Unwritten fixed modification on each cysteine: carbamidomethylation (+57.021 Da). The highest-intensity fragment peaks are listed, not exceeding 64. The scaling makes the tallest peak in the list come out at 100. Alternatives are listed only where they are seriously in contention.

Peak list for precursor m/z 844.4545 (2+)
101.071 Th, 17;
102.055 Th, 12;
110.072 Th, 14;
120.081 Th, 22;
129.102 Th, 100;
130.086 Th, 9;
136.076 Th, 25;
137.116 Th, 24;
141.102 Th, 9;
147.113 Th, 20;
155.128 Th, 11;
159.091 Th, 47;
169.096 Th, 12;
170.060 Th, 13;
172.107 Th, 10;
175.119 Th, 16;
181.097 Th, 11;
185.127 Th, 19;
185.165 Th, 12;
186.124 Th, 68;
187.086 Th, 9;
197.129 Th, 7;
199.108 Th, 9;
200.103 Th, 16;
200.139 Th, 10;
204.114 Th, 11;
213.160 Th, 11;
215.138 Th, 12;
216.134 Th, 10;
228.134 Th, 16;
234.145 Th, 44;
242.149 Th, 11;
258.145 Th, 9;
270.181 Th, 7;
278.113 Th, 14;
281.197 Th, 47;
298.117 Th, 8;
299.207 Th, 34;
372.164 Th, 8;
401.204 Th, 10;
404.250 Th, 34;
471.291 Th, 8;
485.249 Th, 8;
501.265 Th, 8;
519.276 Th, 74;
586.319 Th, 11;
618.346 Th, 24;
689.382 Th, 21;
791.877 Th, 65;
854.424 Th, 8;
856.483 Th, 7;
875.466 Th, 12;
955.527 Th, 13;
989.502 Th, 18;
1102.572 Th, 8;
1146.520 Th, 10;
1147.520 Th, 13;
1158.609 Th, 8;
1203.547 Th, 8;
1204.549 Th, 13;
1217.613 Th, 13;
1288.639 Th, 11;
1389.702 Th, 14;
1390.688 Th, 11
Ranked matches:
1. GKLTADINWAVN(deam)GISK, very strong, 99%
Mods: deamidation on N12 | Elemental formula: C75H122N20O24 | Precursor mass error: +0.2 ppm | Intensity explained: 59% | Bond coverage: 12 of 15 | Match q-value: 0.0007 | Organism: Homo sapiens | Measured neutral mass: 1686.894 Da
Marked peaks: 129.102: y1-18, 519.276: y5, 186.124: b2, 281.197: b3-18, 159.091: imm(W), 234.145: y2, 404.250: y4, 299.207: b3, 618.346: y6, 689.382: y7, 147.113: y1, 989.502: y9, 228.134: internal-IN, 1389.702: y13, 1217.613: y11, 875.466: y8, 215.138: internal-LT, 169.096: b2-17, 586.319: b6, 401.204: internal-LTAD, 200.139: internal-IN-28, 216.134: y2-18, 258.145: internal-GIS, 130.086: y1-17, 471.291: b5, 372.164: internal-NWA, 485.249: internal-INWA, 501.265: y5-18, 197.129: internal-LT-18

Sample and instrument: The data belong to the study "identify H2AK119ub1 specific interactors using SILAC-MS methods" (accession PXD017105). Taxon: Homo sapiens. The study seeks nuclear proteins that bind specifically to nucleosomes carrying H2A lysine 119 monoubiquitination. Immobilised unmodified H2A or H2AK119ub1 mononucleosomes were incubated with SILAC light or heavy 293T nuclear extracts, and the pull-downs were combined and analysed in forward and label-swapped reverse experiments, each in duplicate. Sample conditions: strain: HEK293T; material: nuclear extract pull-down; extract: mononucleosome pull-down, in-gel digest; bait: H2AK119ub1 mononucleosome and unmodified H2A mononucleosome mixed. For digestion, trypsin was used. Instrument = Q Exactive; fragmentation = HCD.